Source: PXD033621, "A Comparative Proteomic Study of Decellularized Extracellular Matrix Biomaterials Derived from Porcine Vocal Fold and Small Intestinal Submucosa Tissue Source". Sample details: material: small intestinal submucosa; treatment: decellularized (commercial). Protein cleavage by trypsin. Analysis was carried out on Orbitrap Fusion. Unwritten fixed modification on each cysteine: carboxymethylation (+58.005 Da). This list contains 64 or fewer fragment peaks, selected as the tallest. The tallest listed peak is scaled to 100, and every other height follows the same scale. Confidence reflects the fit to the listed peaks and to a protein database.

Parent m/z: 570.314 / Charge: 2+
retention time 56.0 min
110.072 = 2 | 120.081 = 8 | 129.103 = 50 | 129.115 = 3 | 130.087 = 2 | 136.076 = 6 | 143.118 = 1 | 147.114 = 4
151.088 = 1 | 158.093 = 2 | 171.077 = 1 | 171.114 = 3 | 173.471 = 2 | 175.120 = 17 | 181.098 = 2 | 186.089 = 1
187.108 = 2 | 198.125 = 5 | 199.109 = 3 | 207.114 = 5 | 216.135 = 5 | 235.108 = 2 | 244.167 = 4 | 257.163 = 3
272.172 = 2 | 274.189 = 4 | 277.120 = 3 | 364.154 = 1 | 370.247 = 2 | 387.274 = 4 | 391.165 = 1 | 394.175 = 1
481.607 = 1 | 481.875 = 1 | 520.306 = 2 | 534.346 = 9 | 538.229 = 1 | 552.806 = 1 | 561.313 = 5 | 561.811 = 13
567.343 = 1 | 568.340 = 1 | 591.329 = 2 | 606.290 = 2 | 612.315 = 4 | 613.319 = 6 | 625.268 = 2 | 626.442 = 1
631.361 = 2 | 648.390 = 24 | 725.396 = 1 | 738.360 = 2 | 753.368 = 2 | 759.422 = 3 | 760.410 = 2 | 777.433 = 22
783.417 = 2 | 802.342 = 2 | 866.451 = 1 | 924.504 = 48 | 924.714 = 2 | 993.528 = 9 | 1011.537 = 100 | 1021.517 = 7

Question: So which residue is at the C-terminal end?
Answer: Arginine (R)

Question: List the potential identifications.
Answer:
1. KSFENFIVR (very high, 99%)

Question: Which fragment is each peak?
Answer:
y8	1011.537
y7	924.504
y5	648.390
y6	777.433
y1	175.120
prec-NH3++	561.811
y4	534.346
y8-H2O	993.528
imm(F)	120.081
b2-H2O	198.125
b2	216.135
internal SF-CO	207.114
prec-H2O++	561.313
y3	387.274
y2	274.189
y6-H2O	759.422
internal FE	277.120
b2-NH3	199.109
y2-NH3	257.163
imm(R)	129.115
y1-NH3	158.093
internal SF	235.108
b6	753.368
y6-NH3	760.410
b5	606.290
y3-NH3	370.247
y5-NH3	631.361
b7	866.451
internal SFE	364.154
internal FEN	391.165